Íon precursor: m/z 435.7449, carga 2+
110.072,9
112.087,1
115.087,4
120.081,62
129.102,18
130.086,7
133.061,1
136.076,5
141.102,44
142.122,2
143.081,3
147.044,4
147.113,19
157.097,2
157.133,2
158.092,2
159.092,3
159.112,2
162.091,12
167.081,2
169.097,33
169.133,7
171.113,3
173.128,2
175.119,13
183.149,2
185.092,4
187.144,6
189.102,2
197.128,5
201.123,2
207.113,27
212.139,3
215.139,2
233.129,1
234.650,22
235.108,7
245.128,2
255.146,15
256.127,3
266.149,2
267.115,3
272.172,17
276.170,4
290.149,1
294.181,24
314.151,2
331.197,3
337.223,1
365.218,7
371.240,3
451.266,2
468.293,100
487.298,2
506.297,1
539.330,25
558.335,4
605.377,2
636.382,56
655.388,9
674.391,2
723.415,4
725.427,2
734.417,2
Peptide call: FSPAPVPR
ID confidence: firm, 99%
Alternative assignments: none in contention
Modifications: none; Chemical formula: C41H63N11O10; Precursor mass error: -0.8 ppm; Explained intensity: 77%
Peak labels: 112.087 imm R-NH3; 120.081 imm F; 141.102 int. PA-CO; 157.097 int. SP-CO; 158.092 y1-NH3; 167.081 int. SP-H2O; 169.097 int. PA; 169.133 int. PV-CO; 175.119 y1; 185.092 int. SP; 197.128 int. PV; 207.113 a2; 234.650 y4²⁺; 235.108 b2; 255.146 y2-NH3; 256.127 int. SPA; 266.149 int. PAP; 272.172 y2; 294.181 int. PVP; 314.151 b3-H2O; 365.218 int. PAPV; 371.240 y3; 451.266 y4-NH3; 468.293 y4; 539.330 y5; 636.382 y6; 723.415 y7

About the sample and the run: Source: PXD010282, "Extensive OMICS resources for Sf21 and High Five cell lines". Organisms in this study: Spodoptera frugiperda and Trichoplusia ni. Sample conditions: strain: Sf21; material: cells; extract: tryptic peptides, high pH reversed-phase prefractionated; method: MaxQuant Andromeda peak list, HCD FTMS. The digest was prepared with trypsin. The software merged each recognised isotope cluster into one peak at charge 1.